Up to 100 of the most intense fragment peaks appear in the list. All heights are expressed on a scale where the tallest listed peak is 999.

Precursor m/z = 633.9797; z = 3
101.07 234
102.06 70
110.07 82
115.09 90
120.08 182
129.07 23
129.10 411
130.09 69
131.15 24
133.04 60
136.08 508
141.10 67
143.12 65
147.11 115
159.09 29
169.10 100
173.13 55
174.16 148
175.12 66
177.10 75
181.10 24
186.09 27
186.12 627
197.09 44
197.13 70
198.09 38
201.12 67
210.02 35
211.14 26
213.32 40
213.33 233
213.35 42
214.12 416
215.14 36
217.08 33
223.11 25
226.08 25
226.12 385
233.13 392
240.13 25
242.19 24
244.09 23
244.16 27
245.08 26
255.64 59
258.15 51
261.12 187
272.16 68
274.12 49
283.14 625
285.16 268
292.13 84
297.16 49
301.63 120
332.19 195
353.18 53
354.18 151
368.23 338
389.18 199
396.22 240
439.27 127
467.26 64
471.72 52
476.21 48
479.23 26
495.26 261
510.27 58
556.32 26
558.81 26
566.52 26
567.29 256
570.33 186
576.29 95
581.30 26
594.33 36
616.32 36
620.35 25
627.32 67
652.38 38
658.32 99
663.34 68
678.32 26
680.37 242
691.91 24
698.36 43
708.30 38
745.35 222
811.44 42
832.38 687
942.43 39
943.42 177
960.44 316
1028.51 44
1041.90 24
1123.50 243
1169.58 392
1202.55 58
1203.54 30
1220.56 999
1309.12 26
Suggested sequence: NVAPQGIPYQSSYYGQK [confident, 99%]
Mods: none
Molecular formula: C86H126N22O27
Precursor error: +0.5 ppm
Bond coverage: 13 of 16
Residues the ladder does not order: N1-V2, P4-Q5, G15-Q16
Peak annotations: 147.11 y1; 332.19 y3; 495.26 y4; 658.32 y5; 745.35 y6; 832.38 y7; 960.44 y8; 1123.50 y9; 1220.56 y10; 214.12 b2; 285.16 b3; 510.27 b5; 567.29 b6; 680.37 b7; 129.10 y1-H2O; 130.09 y1-NH3; 258.15 y2-NH3; 942.43 y8-H2O; 943.42 y8-NH3; 471.72 y8-H2O++; 1202.55 y10-H2O; 1203.54 y10-NH3; 197.09 b2-NH3; 663.34 b7-NH3; 186.12 a2; 652.38 a7; 141.10 int AP-CO; 169.10 int AP; 186.09 int QG; 211.14 int IP; 226.12 int PQ; 233.13 int PY-CO; 261.12 int PY; 283.14 int PQG; 292.13 int YQ; 297.16 int APQ; 354.18 int APQG; 389.18 int PYQ; 396.22 int VAPQ; 476.21 int PYQS; 101.07 imm. Q; 136.08 imm. Y

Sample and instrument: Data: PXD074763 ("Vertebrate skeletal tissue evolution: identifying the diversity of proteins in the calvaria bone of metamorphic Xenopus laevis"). The sample was taken from Xenopus laevis. The sample was digested using trypsin. MS instrument: Q Exactive HF-X. Processing: isotope clusters collapsed and converted to charge 1; other peaks left as measured.